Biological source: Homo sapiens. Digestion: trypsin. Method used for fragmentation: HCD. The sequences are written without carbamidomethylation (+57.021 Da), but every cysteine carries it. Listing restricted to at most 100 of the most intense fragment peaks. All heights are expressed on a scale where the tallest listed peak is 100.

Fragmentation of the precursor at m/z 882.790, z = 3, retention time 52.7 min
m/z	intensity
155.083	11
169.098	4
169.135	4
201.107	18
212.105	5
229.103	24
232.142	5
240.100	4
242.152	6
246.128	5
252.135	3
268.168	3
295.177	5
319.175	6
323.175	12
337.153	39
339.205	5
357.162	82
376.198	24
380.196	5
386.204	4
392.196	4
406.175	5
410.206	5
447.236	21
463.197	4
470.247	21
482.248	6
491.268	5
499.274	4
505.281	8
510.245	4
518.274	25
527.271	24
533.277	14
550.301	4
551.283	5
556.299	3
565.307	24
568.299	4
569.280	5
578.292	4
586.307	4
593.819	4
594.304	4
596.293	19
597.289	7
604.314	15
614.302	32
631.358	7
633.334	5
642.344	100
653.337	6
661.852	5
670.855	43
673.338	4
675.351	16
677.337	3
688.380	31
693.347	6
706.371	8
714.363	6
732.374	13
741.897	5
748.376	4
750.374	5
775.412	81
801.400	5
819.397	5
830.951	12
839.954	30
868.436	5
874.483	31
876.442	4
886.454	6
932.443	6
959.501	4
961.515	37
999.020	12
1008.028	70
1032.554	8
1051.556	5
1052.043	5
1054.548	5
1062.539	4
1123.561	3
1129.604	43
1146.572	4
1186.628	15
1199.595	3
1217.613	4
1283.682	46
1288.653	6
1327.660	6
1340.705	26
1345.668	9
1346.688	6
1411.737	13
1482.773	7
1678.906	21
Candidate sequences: {"CLQLGSPGPGPVAAGPGPASVSGLAAGSGR isolated at M+1": 0.45, "CLQ(+0.98)LGSPGPGPVAAGPGPASVSGLAAGSGR": 0.45}
A deamidated peptide is hard to tell from a heavier isotope of the unmodified one.
Source protein: Uncharacterized protein KIAA2013 (KIAA2013, Q8IYS2) | Residues: 154-183 | Organism: Homo sapiens | Measured neutral mass: 2645.348 Da (M+1 peak)
Assigned peaks (top candidate):
PG internal 155.083
PA internal 169.098
GPG internal 212.105
y2 232.142
LQ internal 242.152
a2 246.128
PGP internal 252.135
PVA internal 268.168
y3 319.175
PGPA internal 323.175
PVAA internal 339.205
y4 376.198
QLGS internal 386.204
PGPAS internal 410.206
y5 447.236
PGPGPV internal 505.281
y6 518.274
y13-H2O^2 556.299
y13^2 565.307
y14^2 593.819
y7 631.358
y15-H2O^2 633.334
y15^2 642.344
y16-H2O^2 661.852
y16^2 670.855
y8 688.380
y17^2 706.371
y18^2 741.897
y9 775.412
y20-H2O^2 830.951
y20^2 839.954
y10 874.483
y11 961.515
y12 1032.554
y13 1129.604
b12-NH3 1146.572
y14 1186.628
b13-NH3 1217.613
y15 1283.682
b14-NH3 1288.653
y16 1340.705
b15-NH3 1345.668
y17 1411.737
y18 1482.773
y20 1678.906